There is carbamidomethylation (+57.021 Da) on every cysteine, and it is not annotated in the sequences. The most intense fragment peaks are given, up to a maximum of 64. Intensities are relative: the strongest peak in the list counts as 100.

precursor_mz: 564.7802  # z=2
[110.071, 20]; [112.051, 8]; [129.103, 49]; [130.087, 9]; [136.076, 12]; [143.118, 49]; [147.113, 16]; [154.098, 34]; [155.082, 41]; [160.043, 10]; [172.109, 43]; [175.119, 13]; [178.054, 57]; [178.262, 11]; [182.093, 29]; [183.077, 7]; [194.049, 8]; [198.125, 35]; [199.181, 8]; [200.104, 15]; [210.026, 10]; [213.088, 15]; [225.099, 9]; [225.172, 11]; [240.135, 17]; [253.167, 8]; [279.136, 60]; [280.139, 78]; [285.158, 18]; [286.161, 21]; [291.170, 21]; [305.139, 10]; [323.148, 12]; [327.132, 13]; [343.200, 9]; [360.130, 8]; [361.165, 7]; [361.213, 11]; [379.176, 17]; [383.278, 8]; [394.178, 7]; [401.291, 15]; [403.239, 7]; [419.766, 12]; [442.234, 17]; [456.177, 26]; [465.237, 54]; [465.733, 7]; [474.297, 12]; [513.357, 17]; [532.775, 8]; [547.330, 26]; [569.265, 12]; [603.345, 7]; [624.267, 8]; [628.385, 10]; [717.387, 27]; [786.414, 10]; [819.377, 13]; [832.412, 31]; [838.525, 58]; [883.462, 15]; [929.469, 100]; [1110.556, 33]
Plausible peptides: {"QAPDNEIS[Formyl]VK": "highly likely"}
Mods: formylation on S8 | Intensity explained: 35%
Fragment assignments: y1-H2O at 129.103, y1-NH3 at 130.087, y1 at 147.113, a2 at 172.109, b2-H2O at 182.093, b2-NH3 at 183.077, b2 at 200.104, internal PDN at 327.132, y3-H2O at 343.200, y3 at 361.213, b4-H2O at 394.178, internal PDNE at 456.177, y8(2+) at 465.237, y4 at 474.297, internal PDNEI at 569.265, y5 at 603.345, y6 at 717.387, y7 at 832.412, y8 at 929.469

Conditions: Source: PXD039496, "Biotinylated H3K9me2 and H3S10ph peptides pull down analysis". The origin of the sample is Mus musculus. Protease for the digest: trypsin. Acquisition instrument: Orbitrap Fusion Lumos. Peaks come from MaxQuant's processed lists, in which most multiply charged fragments are given as 1+.